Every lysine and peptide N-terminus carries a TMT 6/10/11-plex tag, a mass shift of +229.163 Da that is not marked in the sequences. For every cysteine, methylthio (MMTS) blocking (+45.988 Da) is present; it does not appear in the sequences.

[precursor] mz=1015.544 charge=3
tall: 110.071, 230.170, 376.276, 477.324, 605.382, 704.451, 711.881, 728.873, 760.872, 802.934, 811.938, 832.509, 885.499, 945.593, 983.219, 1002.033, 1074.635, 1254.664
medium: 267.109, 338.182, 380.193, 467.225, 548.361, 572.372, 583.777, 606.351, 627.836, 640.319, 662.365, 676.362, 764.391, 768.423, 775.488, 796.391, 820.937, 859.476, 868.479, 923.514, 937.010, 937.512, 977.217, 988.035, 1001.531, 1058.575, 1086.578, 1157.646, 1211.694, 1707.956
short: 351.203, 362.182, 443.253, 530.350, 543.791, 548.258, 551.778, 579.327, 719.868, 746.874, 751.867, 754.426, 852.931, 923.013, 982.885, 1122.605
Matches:
1. SVRPTDSNVS[+79.9663]PAISIHEIGAVGATK, 0.98
Modified residues: phosphorylation on S10
Elemental formula: C123[13C]8H221N34[15N]2O44P
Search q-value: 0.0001
Source protein: Phosphorylase b kinase regulatory subunit alpha, skeletal muscle isoform (Phka1, P18826)
Location: 973-997
Precursor neutral mass: 3043.610 Da
Residues whose order the peaks leave open: S1-R3, P4-D6, S7-N8, V9-A12, I13-I15
Annotation: imm(H) at 110.071, tag ion at 230.170, int. HE at 267.109, int. SIH at 338.182, int. IHE-H2O at 362.182, y1 at 376.276, int. IHE at 380.193, b6²⁺ at 443.253, int. SIHE at 467.225, y2 at 477.324, y3-H2O at 530.350, b8²⁺ at 543.791, y3 at 548.361, b3 at 572.372, y4 at 605.382, y10²⁺ at 606.351, b10-H3PO4²⁺ at 627.836, b11-H3PO4²⁺ at 676.362, y5 at 704.451, b12-H3PO4²⁺ at 711.881, b12-H2O²⁺ at 751.867, b12²⁺ at 760.872, b13-H3PO4²⁺ at 768.423, y6 at 775.488, b14-H3PO4²⁺ at 811.938, y7 at 832.509, b6-NH3 at 868.479, b6 at 885.499, b16-H3PO4²⁺ at 937.010, b16-H3PO4²⁺ M+1 at 937.512, y8 at 945.593, precursor-H3PO4³⁺ at 982.885, b17-H3PO4²⁺ at 1001.531, b17-H3PO4²⁺ M+1 at 1002.033, a8 at 1058.575, y9 at 1074.635, b8 at 1086.578, y10 at 1211.694, b10-H3PO4 at 1254.664

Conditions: The sample comes from Mus musculus. Experimental condition: strain: C57BL/6J; material: quadriceps muscle; extract: TiO2 phosphopeptide enrichment (acetyl-lysine flow-through); sex: male; mixed groups: young, aged, aged + Corylin, pooled reference. Cleaved with trypsin. Instrument: Orbitrap Fusion Lumos.